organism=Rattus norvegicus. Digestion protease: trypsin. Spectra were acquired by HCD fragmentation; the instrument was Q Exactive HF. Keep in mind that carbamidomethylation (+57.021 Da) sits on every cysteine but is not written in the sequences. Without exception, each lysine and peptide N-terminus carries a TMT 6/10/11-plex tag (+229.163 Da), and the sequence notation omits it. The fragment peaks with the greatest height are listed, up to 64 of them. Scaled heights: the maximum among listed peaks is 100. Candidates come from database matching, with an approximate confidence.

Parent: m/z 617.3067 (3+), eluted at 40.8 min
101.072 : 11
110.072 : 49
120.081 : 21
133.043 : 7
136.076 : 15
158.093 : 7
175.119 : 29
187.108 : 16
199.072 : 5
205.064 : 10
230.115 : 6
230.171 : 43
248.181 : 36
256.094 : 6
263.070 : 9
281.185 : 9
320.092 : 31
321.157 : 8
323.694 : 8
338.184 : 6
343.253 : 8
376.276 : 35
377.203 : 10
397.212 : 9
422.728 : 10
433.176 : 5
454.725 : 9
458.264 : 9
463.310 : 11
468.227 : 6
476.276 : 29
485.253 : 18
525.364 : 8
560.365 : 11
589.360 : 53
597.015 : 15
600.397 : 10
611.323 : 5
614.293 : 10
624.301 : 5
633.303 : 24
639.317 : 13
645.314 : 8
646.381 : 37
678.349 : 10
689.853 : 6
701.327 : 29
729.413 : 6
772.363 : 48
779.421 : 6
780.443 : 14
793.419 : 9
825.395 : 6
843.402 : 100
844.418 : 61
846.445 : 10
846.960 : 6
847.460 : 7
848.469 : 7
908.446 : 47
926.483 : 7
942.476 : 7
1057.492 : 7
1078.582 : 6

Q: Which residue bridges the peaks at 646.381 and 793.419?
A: That is a gap of 147.038, so it matches methionine (M) with oxidation (residue mass 147.035).

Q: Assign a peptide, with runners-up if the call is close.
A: M(ox)VIGM(ox)DVAASEFYR [99%]

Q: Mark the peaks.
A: [(120.081, "immonium F"), (136.076, "immonium Y"), (158.093, "y1-NH3"), (175.119, "y1"), (205.064, "internal GM(ox)"), (230.115, "internal AAS"), (230.171, "cleaved tag"), (263.070, "internal M(ox)D"), (320.092, "internal GM(ox)D"), (321.157, "y2-NH3"), (338.184, "y2"), (377.203, "b1"), (433.176, "internal IGM(ox)D"), (458.264, "b2-H2O"), (468.227, "y3-NH3"), (476.276, "b2"), (485.253, "y3"), (525.364, "b3-CH4SO"), (589.360, "b3"), (614.293, "y4"), (646.381, "b4"), (701.327, "y5"), (729.413, "b5-CH4SO"), (772.363, "y6"), (793.419, "b5"), (825.395, "y7-H2O"), (843.402, "y7"), (908.446, "b6"), (942.476, "y8"), (1057.492, "y9")]

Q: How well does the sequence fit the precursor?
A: Error +1.6 ppm vs. calculated m/z 617.3057.